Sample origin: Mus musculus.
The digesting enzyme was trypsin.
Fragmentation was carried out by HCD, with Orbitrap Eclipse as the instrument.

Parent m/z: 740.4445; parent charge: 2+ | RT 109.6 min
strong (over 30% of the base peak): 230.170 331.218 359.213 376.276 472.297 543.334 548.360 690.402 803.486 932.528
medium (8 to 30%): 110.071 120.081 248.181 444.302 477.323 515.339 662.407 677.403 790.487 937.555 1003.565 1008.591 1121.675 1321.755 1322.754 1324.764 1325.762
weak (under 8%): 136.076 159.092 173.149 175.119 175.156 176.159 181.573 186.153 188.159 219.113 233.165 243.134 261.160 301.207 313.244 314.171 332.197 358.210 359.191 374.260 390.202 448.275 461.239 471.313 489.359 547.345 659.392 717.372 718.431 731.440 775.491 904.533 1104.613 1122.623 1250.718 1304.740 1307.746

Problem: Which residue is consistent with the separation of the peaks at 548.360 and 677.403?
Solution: The observed gap, 129.043, agrees with the residue mass of glutamate (E), 129.043.

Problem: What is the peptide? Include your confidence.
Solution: [TMT6plex]-ELAFLEATK[TMT6plex]
Certainty: 99%

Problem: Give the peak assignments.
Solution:
376.276 y1
477.323 y2
548.360 y3
677.403 y4
790.487 y5
937.555 y6
1008.591 y7
1121.675 y8
359.213 b1
472.297 b2
543.334 b3
690.402 b4
803.486 b5
932.528 b6
1003.565 b7
1104.613 b8
659.392 y4-H2O
331.218 a1
444.302 a2
515.339 a3
662.407 a4
775.491 a5
904.533 a6
731.440 p-H2O++
219.113 int AF
233.165 int FL-CO
243.134 int LE
261.160 int FL
314.171 int LEA
332.197 int LAF
390.202 int FLE
461.239 int AFLE
120.081 immonium F
230.170 cleaved tag

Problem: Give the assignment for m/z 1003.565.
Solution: Ion: b7. m/z: 1003.565. Corresponds to the first 7 residues (ELAFLEA), charge 1+.

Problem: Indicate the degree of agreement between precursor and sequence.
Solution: By calculation the m/z is 740.4448, which means an error of -0.4 ppm.